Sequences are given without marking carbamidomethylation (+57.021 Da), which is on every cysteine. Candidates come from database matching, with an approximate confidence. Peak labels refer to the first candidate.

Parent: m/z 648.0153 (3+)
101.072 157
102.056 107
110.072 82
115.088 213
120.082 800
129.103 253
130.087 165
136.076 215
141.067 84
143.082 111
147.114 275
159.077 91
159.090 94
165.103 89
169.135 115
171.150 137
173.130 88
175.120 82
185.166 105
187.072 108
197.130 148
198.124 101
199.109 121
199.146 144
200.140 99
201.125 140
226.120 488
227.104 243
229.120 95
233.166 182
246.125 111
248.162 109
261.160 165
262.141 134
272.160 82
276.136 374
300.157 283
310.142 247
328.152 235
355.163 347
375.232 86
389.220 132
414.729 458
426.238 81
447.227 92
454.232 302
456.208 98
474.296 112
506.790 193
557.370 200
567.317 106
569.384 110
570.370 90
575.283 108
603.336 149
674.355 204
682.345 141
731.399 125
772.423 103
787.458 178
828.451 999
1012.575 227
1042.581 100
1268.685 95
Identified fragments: 101.072 -> Q immonium, 102.056 -> E immonium, 120.082 -> F immonium, 129.103 -> y1-H2O, 130.087 -> y1-NH3, 147.114 -> y1, 159.077 -> a2, 187.072 -> b2, 262.141 -> y2, 272.160 -> a3, 300.157 -> b3, 310.142 -> int. PET-H2O, 328.152 -> int. PET, 355.163 -> int. PQE, 389.220 -> int. IFQ, 414.729 -> y7^2+, 447.227 -> b4, 454.232 -> int. QVPE, 474.296 -> y4, 567.317 -> int. PQEVL, 575.283 -> b5, 603.336 -> y5, 674.355 -> b6, 682.345 -> int. PQEVLD, 731.399 -> y6, 828.451 -> y7, 1042.581 -> y9, 1268.685 -> y11
Potential peptides:
1. ADIFQVPETLPQEVLDK	firm
Elemental formula: C88H140N20O29 | Protein match: NAD(P)H quinone oxidoreductase YCP4 (YCP4, A0A1D8PT03) | Residues: 32-48 | Neutral mass: 1941.024 Da

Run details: The sample derives from Candida albicans. Sample conditions: material: isolated mitochondria; extract: FASP trypsin digest. The digestion used trypsin. The mass spectrometer used was LTQ Orbitrap Elite, with HCD as the fragmentation method.